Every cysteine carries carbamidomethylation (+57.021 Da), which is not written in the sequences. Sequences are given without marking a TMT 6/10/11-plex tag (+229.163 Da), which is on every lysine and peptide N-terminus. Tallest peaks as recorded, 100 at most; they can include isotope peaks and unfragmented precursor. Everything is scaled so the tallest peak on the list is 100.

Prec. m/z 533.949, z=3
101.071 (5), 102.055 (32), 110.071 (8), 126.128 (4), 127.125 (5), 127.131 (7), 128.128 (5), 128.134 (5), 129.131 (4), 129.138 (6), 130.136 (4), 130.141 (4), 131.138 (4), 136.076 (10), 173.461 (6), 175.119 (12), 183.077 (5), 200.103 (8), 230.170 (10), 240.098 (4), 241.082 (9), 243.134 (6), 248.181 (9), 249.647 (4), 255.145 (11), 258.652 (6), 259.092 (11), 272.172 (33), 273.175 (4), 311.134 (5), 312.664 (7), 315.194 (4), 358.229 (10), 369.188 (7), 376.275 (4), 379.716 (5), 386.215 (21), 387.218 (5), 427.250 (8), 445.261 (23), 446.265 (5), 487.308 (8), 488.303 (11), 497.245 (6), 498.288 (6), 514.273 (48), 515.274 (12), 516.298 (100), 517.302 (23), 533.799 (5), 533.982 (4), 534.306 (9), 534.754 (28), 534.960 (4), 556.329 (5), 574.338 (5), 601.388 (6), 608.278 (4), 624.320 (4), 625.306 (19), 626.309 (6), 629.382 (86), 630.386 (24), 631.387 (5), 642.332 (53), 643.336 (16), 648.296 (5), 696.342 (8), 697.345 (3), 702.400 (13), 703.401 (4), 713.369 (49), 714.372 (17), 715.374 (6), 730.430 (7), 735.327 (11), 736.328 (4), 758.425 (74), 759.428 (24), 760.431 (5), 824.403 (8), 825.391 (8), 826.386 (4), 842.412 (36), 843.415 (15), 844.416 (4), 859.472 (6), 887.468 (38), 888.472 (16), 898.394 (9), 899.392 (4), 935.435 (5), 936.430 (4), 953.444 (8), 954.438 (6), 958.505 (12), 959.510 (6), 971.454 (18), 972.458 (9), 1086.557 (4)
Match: QSALEEAQQNPR
Certainty: 99%
PTMs: only the fixed ones; Theoretical neutral mass: 1598.8215 Da; Cleavages seen: 11 of 11; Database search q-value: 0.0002; Source protein: SPARC-related modular calcium-binding protein 1 (SMOC1, Q9H4F8); Position in protein: 232-243; Observed mass: 1598.825 Da; Order not fixed by the main ion series: none
What each peak is:
ion	m/z
Imm-Q	101.071
Imm-E	102.055
reporter	126.128
reporter	127.125
reporter	127.131
reporter	128.128
reporter	128.134
reporter	129.131
reporter	129.138
reporter	130.136
reporter	130.141
reporter	131.138
y1	175.119
int(AQ)	200.103
cleaved tag	230.170
int(EE-H2O)	241.082
int(LE)	243.134
y2-NH3	255.145
int(EE)	259.092
y2	272.172
y2 isotope	273.175
b1	358.229
y3-NH3	369.188
y3	386.215
y3 isotope	387.218
b2-H2O	427.250
b2	445.261
b2 isotope	446.265
a3	488.303
y4-NH3	497.245
b3-H2O	498.288
y4	514.273
y4 isotope	515.274
b3	516.298
b3 isotope	517.302
a4	601.388
y5-NH3	625.306
y5-NH3 isotope	626.309
b4	629.382
b4 isotope	630.386
b4 2nd isotope	631.387
y5	642.332
y5 isotope	643.336
y6-NH3	696.342
y6-NH3 isotope	697.345
y6	713.369
y6 isotope	714.372
y6 2nd isotope	715.374
a5	730.430
b5	758.425
b5 isotope	759.428
b5 2nd isotope	760.431
y7-H2O	824.403
y7-NH3	825.391
y7	842.412
y7 isotope	843.415
y7 2nd isotope	844.416
a6	859.472
b6	887.468
b6 isotope	888.472
y8-H2O	953.444
b7	958.505
b7 isotope	959.510
y8	971.454
y8 isotope	972.458
b8	1086.557
Probable second peptide in the scan: GISSQYSNTEER/3 at m/z 533.93, with b3 487.308, b4 574.338, y5 648.296, b5 702.400, y6 735.327, y7 898.394

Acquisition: Species of origin: Homo sapiens. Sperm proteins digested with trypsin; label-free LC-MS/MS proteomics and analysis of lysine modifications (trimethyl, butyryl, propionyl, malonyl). Sample conditions: material: sperm from semen; clinical group: normal. Proteolytic enzyme: trypsin. Instrument: Orbitrap Fusion, HCD.